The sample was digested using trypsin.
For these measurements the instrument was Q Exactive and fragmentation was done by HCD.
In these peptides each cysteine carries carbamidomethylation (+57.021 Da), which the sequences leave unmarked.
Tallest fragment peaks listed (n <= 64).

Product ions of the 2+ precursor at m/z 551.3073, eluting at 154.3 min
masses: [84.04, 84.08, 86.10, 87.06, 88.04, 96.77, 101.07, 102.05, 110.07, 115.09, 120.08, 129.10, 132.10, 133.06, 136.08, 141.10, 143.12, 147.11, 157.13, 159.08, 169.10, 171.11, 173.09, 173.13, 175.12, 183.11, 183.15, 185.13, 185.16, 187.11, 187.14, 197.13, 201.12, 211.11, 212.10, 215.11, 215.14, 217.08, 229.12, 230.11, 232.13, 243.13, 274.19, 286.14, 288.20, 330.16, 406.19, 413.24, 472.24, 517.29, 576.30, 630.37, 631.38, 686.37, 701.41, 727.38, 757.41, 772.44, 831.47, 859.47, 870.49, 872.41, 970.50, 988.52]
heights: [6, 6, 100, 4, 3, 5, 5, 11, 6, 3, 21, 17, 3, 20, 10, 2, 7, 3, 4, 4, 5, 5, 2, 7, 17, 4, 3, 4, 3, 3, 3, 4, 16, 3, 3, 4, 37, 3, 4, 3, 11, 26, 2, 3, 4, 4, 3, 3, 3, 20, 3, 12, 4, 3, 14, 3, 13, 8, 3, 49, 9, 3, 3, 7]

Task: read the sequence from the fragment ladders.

At charge 2+, a precursor m/z of 551.3073 gives a neutral mass of 1100.600 Da.

y series read C-terminus first; origin at water plus a proton (19.018):
y1 175.12: +156.10 = R
y2 274.19: +99.07 = V
y4 517.29: +243.10 = a gap, perhaps D + Q, or E + N, or G + W
y5 630.37: +113.08 = L/I
y6 701.41: +71.04 = A
y7 772.44: +71.03 = A
y8 859.47: +87.03 = S
y9 988.52: +129.05 = E
MH+ minus the last y ion: 113.09 = L/I

From the N-terminus, the b series, with one proton (1.007) as its origin:
b2 243.13: +242.12 = a gap, perhaps E + L/I, or K + N
b3 330.16: +87.03 = S
b5 472.24: +142.08 = a gap consistent with A + A

These steps get as far as LESAAL[243.10]VR, leaving the gaps open. L = Leu or Ile.

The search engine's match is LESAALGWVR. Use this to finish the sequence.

- GW: calculated 243.101, observed 243.10
Whole peptide: calculated 1100.598 Da, measured 1100.600.

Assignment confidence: 0.99
Labelled peaks: 84.04: Imm-E-H2O, 86.10: Imm-L/I, 102.05: Imm-E, 143.12: internal-LG-CO, 157.13: internal-AL-CO, 159.08: internal-SA, 171.11: internal-LG, 175.12: y1, 185.13: internal-AL, 212.10: internal-SAA-H2O, 215.14: a2, 217.08: internal-ES, 230.11: internal-SAA, 243.13: b2, 274.19: y2, 330.16: b3, 472.24: b5, 517.29: y4, 630.37: y5, 701.41: y6, 772.44: y7, 859.47: y8, 970.50: y9-H2O, 988.52: y9